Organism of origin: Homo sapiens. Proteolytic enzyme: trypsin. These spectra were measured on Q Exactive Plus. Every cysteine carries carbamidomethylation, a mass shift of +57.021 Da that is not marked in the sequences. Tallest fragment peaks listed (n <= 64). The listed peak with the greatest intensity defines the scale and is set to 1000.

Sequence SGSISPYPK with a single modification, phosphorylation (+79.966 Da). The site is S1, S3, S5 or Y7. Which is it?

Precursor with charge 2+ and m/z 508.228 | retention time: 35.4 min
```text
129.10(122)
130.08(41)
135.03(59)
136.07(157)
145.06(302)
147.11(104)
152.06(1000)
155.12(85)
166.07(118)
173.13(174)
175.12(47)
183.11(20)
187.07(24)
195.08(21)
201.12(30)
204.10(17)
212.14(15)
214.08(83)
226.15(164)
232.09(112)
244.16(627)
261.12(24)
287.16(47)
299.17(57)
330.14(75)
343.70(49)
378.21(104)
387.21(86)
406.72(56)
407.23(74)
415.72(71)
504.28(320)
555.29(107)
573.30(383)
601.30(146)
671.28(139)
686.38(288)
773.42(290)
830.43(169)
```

Result: site S5, SGSIS(+79.97)PYPK. Localization to S5 is in line with b3 at 232.09 and y5 at 671.28; localization to S3 is not. S5 accounts for y3 at 407.23 and y4 at 504.28, which Y7 cannot do. A modification at S5 accounts for b2 at 145.06, b3 at 232.09 and y5 at 671.28, whereas one at S1 does not.

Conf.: 99%
What each peak is: 147.11 y1, 244.16 y2, 407.23 y3, 504.28 y4, 671.28 y5, 145.06 b2, 232.09 b3, 129.10 y1-H2O, 130.08 y1-NH3, 226.15 y2-H2O, 573.30 y5-H3PO4, 287.16 y5-H3PO4(2+), 686.38 y6-H3PO4, 343.70 y6-H3PO4(2+), 773.42 y7-H3PO4, 387.21 y7-H3PO4(2+), 830.43 y8-H3PO4, 415.72 y8-H3PO4(2+), 214.08 b3-H2O, 204.10 a3, 173.13 int. SI-CO, 183.11 int. SI-H2O, 201.12 int. SI, 261.12 int. PY